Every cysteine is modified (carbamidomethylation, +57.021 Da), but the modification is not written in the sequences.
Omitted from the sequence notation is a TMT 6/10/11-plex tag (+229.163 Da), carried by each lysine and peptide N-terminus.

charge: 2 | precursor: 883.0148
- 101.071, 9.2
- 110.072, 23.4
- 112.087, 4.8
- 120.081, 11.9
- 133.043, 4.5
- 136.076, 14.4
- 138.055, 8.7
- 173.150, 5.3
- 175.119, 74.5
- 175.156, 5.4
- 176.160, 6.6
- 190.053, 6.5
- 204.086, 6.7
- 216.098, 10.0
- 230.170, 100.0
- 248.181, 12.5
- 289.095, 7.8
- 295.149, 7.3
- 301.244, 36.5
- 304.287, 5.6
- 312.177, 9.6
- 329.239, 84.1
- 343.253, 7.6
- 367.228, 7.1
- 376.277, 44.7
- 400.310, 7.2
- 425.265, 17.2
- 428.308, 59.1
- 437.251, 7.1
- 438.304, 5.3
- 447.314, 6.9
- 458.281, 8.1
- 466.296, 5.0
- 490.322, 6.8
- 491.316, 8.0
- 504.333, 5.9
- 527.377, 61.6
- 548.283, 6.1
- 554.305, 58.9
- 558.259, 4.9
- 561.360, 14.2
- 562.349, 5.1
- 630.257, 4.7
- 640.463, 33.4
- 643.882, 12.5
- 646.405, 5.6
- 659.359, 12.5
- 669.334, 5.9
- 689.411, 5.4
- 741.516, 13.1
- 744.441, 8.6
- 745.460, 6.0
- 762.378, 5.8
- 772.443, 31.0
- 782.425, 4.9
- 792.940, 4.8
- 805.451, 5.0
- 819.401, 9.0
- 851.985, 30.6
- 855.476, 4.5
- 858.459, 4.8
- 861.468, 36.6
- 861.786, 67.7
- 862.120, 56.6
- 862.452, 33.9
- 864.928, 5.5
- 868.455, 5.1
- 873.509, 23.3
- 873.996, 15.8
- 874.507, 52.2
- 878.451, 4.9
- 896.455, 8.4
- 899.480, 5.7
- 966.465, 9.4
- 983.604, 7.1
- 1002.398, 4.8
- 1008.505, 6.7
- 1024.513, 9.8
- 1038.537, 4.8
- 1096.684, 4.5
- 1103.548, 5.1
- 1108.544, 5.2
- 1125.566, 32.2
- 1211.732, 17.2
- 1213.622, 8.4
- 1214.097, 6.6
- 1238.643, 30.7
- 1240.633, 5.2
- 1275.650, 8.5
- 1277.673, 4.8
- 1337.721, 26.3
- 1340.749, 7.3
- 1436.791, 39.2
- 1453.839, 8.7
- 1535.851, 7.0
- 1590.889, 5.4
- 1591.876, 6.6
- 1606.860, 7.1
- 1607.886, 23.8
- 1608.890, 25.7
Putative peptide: VVVITQNIDELHR - confident
Calculated mass: 1764.0097 Da; Precursor error: +3.0 ppm; Share of listed intensity explained: 54%; Cleavages seen: 12 of 12; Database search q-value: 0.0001; Protein's organism: Rattus norvegicus; Residues the ladder does not order: none
Marked peaks:
mz,ion
101.071,imm(Q)
110.072,imm(H)
112.087,imm(R-NH3)
175.119,y1
230.170,cleaved tag
295.149,y2-NH3
301.244,a1
312.177,y2
329.239,b1
400.310,a2
425.265,y3
428.308,b2
527.377,b3
554.305,y4
640.463,b4
669.334,y5
741.516,b5
782.425,y6
873.996,p-H2O^2
874.507,p-NH3^2
878.451,y7-H2O
896.455,y7
983.604,b7
1024.513,y8
1096.684,b8
1108.544,y9-NH3
1125.566,y9
1211.732,b9
1238.643,y10
1337.721,y11
1340.749,b10
1436.791,y12
1453.839,b11
1590.889,b12

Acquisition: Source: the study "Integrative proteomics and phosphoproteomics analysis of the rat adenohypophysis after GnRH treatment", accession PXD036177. The material is from Rattus norvegicus. Sample details: material: adenohypophysis; multiplexed conditions: negative control and GnRH (gonadorelin) treated. Protein digestion was performed with trypsin. Data were collected with HCD fragmentation on Q Exactive HF.